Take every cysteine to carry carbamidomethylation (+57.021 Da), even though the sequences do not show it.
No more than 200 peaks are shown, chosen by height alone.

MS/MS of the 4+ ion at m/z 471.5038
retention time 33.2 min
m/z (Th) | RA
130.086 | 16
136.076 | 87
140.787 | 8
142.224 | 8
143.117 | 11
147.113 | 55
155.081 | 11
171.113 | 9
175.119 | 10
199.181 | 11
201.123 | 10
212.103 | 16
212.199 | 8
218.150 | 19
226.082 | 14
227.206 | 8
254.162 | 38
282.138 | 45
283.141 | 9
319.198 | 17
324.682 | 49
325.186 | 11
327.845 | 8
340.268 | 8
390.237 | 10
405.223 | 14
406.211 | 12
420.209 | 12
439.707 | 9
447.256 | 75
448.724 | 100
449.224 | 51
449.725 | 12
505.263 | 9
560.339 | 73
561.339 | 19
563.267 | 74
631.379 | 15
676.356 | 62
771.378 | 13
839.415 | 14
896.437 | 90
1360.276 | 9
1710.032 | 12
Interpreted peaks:
130.086: y1-NH3
136.076: imm(Y)
143.117: int. GI-CO
147.113: y1
171.113: int. GI
201.123: y2-NH3
218.150: y2
254.162: b2
282.138: b5++
319.198: y3
390.237: y4
420.209: b7++
447.256: y5
448.724: b8++
449.224: b8++ isotope
449.725: b8++ 2nd isotope
505.263: b9++
560.339: y6
561.339: y6 isotope
563.267: b5
631.379: y7
676.356: b6
839.415: b7
896.437: b8
Rank 1: RPHGDIYGINQALGATAK as its M+1 isotope
Estimated confidence: 90%
Bonds covered: 13 of 17
Neutral mass: 1881.986 Da (M+1 peak)

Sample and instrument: The sample analysed here came from Homo sapiens. Sample conditions: clinical group: rheumatoid arthritis; material: CD56+ NK cells; treatment: tocilizumab; time: 4 months; method: LC-MS/MS Q Exactive. The proteins underwent trypsin digestion. Ion dissociation was performed by HCD.